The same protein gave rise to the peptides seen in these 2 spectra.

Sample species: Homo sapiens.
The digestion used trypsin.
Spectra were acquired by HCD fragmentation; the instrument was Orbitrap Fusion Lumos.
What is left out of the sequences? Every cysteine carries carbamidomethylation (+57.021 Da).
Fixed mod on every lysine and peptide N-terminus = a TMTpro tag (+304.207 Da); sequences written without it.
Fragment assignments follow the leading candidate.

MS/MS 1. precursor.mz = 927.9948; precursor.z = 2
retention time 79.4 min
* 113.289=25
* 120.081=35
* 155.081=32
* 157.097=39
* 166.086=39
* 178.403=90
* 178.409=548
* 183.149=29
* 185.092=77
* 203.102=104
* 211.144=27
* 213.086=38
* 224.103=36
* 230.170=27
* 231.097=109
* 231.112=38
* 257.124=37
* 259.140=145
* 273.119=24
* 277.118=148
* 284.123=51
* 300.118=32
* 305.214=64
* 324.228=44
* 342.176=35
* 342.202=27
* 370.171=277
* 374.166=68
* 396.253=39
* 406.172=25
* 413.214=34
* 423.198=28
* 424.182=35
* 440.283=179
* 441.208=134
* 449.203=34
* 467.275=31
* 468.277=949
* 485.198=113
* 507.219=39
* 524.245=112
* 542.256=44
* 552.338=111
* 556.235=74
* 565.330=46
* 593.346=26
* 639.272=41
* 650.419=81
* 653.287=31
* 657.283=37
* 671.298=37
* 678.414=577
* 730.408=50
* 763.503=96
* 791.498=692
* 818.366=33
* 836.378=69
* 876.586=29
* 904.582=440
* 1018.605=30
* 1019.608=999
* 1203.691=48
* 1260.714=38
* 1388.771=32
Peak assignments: 120.08 immonium F, 157.10 int(PS-CO), 166.09 y1+, 183.15 int(PL-CO), 185.09 int(PS), 203.10 int(TE-CO), 211.14 int(PL), 213.09 int(DP), 231.10 int(TE), 257.12 int(GQA), 273.12 int(SGQ), 277.12 y2-H2O+, 300.12 int(DPS), 305.21 tag ion, 324.23 int(PLI), 342.20 int(IID), 370.17 int(PSGQ), 440.28 a1+, 441.21 int(PSGQA), 449.20 y4-H2O+, 468.28 b1+, 542.26 int(PSGQAT), 552.34 int(PLIID), 565.33 b2+, 650.42 a3+, 678.41 b3+, 763.50 a4+, 791.50 b4+, 818.37 y8-H2O+, 836.38 y8+, 876.59 a5+, 904.58 b5+, 1019.61 b6+, 1203.69 b8+, 1260.71 b9+, 1388.77 b10+
Shortlist:
- YPLIIDPSGQATEF - near certain

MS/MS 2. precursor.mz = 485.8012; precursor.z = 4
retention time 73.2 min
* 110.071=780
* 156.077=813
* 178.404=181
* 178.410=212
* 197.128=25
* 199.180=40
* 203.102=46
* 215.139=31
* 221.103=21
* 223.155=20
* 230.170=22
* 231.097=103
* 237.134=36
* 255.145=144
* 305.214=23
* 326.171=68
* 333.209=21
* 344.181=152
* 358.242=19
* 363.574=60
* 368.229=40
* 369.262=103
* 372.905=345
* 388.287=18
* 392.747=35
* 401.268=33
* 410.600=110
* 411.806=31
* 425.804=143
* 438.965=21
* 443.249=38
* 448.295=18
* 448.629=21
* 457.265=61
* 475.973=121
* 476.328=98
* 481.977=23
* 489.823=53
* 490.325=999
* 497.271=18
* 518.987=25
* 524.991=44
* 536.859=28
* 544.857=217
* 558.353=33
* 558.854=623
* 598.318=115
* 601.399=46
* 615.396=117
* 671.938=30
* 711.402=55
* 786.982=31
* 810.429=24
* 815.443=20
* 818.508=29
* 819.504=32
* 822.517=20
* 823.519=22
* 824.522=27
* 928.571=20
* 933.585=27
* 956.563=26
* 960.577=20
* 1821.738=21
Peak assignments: 110.07 immonium H, 156.08 y1+, 197.13 int(IT-H2O), 203.10 int(TE-CO), 215.14 int(IT), 231.10 int(TE), 237.13 y2-H2O+, 255.15 y2+, 305.21 tag ion, 326.17 int(ITE-H2O), 344.18 int(ITE), 368.23 y3+, 369.26 b1++, 372.91 b4+++, 410.60 b5+++, 425.80 b2++, 443.25 int(TELV), 448.30 b6+++, 448.63 b6+++ M+1, 457.27 int(LITE), 481.98 b7+++, 490.33 b3++, 497.27 y4+, 524.99 b8+++, 558.85 b4++, 598.32 y5+, 615.40 b5++, 671.94 b6++, 711.40 y6+, 786.98 b8++
Shortlist:
- KLEHLITELVH - near certain

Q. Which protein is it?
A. Cytoplasmic dynein 1 heavy chain 1 (DYNC1H1, Q14204).